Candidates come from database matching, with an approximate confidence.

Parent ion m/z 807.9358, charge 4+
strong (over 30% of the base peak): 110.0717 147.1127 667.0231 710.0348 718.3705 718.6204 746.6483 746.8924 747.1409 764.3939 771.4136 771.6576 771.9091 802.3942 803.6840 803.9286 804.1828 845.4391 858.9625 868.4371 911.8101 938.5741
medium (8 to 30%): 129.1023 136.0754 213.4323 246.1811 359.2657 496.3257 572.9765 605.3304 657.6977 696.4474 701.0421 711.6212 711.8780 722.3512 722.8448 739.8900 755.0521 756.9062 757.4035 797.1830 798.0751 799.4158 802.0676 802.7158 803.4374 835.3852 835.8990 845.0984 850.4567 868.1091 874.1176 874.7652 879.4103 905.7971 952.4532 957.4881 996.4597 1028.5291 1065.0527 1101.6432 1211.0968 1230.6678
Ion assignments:
b(19)³⁺	710.0348
precursor-NH3⁴⁺ M+1	803.9286
Imm-H	110.0717
precursor-NH3⁴⁺ M+2	804.1828
precursor-NH3⁴⁺	803.6840
b(24)³⁺	911.8101
b(18)³⁺	667.0231
b(15)²⁺	858.9625
b(20)³⁺	764.3939
b(22)³⁺ M+1	845.4391
y(1)	147.1127
y(8)	938.5741
y(6)	696.4474
y(9)	1101.6432
b(23)³⁺	874.1176
b(25)³⁺	957.4881
Imm-Y	136.0754
precursor-H2O⁴⁺	803.4374
b(15)-NH3²⁺	850.4567
y(13)²⁺ M+1	757.4035
y(2)	246.1811
b(15)³⁺	572.9765
y(1)-H2O	129.1023
y(13)²⁺	756.9062
b(22)³⁺	845.0984
y(4)	496.3257
b(16)³⁺	605.3304
y(10)	1230.6678
y(3)	359.2657
Top hit: SLRRPETSYRQTGLAPGQEYEISLHIVK
Est. probability: 90%
Modifications: none
Precursor mass error: +2.8 ppm
Matched intensity: 51%
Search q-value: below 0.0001
Protein's organism: Mus musculus
Order taken from the database: S1-A15, G17-Q18, E21-I22

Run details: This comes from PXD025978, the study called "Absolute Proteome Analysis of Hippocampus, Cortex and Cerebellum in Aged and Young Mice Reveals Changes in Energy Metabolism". Derived from Mus musculus. Recorded for this sample: strain: C57BL/10J; extract: SDS lysate, MED FASP LysC and trypsin digest. enzyme=trypsin. The fragmentation method was HCD, and the measurements were made on Q Exactive HF.